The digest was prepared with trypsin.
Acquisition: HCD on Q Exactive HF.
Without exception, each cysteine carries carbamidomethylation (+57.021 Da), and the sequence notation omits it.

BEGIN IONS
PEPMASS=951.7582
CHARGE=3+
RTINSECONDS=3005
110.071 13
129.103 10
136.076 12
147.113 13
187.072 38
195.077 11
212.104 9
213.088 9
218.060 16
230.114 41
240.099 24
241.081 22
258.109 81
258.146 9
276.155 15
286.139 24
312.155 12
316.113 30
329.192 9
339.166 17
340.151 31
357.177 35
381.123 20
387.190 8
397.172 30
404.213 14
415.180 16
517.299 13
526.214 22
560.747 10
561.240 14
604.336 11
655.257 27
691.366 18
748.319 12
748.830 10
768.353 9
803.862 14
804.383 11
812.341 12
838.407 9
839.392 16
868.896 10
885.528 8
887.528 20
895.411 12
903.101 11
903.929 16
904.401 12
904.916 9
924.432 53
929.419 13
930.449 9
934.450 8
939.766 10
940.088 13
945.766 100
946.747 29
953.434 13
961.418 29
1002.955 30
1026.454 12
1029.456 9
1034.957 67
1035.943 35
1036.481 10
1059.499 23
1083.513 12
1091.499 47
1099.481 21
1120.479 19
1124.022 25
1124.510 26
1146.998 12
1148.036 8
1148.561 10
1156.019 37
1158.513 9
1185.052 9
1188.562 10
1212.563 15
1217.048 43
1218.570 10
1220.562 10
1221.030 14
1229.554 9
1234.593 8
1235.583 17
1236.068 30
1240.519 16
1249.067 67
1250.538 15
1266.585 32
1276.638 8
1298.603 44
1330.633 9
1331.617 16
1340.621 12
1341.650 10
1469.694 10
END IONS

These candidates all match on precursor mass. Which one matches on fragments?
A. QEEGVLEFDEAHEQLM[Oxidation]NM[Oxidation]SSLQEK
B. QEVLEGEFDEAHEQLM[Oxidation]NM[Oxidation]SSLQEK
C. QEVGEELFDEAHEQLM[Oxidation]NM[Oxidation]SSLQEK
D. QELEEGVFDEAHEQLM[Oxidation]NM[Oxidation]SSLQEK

C, namely QEVGEELFDEAHEQLM[Oxidation]NM[Oxidation]SSLQEK. Per candidate, the matched b and y ions number 17 for A, 18 for B, 20 for C and 16 for D.

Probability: 0.99
Fragment assignments:
- 147.113: y1
- 276.155: y2
- 404.213: y3
- 517.299: y4
- 604.336: y5
- 691.366: y6
- 838.407: y7
- 1099.481: y9
- 1212.563: y10
- 1340.621: y11
- 803.862: y13^2
- 839.392: y14^2
- 961.418: y16^2
- 1034.957: y17^2
- 1091.499: y18^2
- 1156.019: y19^2
- 1249.067: y21^2
- 1298.603: y22^2
- 258.109: b2
- 357.177: b3
- 129.103: y1-H2O
- 258.146: y2-H2O
- 387.190: y3-NH3
- 1148.561: y10-CH4SO
- 929.419: y16-CH4SO^2
- 1002.955: y17-CH4SO^2
- 1026.454: y17-NH3^2
- 1059.499: y18-CH4SO^2
- 1124.022: y19-CH4SO^2
- 1146.998: y19-H2O^2
- 1217.048: y21-CH4SO^2
- 1240.519: y21-NH3^2
- 1266.585: y22-CH4SO^2
- 240.099: b2-H2O
- 241.081: b2-NH3
- 339.166: b3-H2O
- 340.151: b3-NH3
- 397.172: b4-NH3
- 526.214: b5-NH3
- 655.257: b6-NH3
- 768.353: b7-NH3
- 1029.456: b9-H2O
- 1158.513: b10-H2O
- 1229.554: b11-H2O
- 748.319: b13-H2O^2
- 812.341: b14-H2O^2
- 868.896: b15-H2O^2
- 230.114: a2
- 945.766: parent-H2O^3
- 187.072: internal GE
- 286.139: internal EVG
- 316.113: internal GEE
- 415.180: internal EVGE
- 110.071: imm H